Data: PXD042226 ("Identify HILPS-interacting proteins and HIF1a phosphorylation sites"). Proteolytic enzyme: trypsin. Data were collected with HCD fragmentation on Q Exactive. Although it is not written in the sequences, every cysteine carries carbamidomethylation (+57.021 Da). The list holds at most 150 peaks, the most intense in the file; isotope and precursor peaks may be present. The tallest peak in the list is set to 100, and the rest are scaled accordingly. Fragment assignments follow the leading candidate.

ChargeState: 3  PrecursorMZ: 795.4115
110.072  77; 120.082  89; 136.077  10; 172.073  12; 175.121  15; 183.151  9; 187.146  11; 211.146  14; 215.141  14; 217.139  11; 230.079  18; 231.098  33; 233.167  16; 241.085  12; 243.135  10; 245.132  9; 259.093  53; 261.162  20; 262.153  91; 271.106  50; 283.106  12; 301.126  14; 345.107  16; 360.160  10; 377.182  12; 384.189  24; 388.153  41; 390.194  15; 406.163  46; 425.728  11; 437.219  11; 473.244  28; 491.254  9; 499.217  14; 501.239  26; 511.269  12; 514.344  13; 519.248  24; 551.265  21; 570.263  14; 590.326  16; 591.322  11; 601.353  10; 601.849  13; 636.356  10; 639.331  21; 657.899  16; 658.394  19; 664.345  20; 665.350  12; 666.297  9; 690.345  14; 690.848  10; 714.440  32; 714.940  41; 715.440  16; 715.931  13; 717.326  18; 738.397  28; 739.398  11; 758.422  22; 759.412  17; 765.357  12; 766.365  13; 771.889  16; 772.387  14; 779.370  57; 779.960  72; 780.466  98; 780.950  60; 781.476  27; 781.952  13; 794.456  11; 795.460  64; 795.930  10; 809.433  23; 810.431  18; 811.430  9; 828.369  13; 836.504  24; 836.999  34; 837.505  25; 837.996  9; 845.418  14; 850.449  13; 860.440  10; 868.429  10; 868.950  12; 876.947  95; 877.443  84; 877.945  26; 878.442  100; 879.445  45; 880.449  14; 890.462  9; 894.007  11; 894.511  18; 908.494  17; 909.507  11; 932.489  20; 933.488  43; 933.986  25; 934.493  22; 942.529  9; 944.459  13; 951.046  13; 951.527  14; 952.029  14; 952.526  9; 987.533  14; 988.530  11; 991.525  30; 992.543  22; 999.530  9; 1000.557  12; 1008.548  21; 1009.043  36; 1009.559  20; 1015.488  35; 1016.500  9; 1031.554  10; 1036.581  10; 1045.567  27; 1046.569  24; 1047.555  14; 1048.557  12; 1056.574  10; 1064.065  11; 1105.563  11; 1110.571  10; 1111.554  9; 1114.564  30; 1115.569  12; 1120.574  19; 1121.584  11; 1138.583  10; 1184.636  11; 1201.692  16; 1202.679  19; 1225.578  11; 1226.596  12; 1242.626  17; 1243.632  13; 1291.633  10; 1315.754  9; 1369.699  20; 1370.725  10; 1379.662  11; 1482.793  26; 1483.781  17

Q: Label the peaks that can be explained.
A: 876.947: y15^2, 120.082: imm(F), 877.443: y15^2 iso1, 110.072: imm(H), 259.093: b2, 271.106: y2, 406.163: b3, 933.488: y16^2, 388.153: b3-18, 1015.488: y9, 231.098: a2, 1114.564: y10, 738.397: PIYHQV internal, 501.239: b4-18, 877.945: y15^2 iso2, 933.986: y16^2 iso1, 384.189: y3, 519.248: b4, 934.493: y16^2 iso2, 639.331: PIYHQ internal, 1369.699: b11, 717.326: y6, 1242.626: y11, 771.889: y13^2, 772.387: y13^2 iso1, 499.217: y4, 570.263: y5, 690.345: y12^2, 987.533: b8-18, 944.459: y8, 828.369: y7-17, 1243.632: y11 iso1, 241.085: b2-18, 1115.569: y10 iso1, 511.269: PIYH internal, 988.530: b8-18 iso1, 739.398: PIYHQV internal iso1, 1379.662: y12, 1225.578: y11-17, 437.219: ADLH internal, 690.848: y12^2 iso1, 136.077: imm(Y), 868.429: y15-17^2, 1016.500: y9 iso1, 491.254: a4

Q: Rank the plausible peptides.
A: EEFLIPIYHQVAVQFADLHD
Confidence: 0.99

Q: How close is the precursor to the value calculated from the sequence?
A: Since the calculated m/z is 795.4022, the error works out to +11.7 ppm.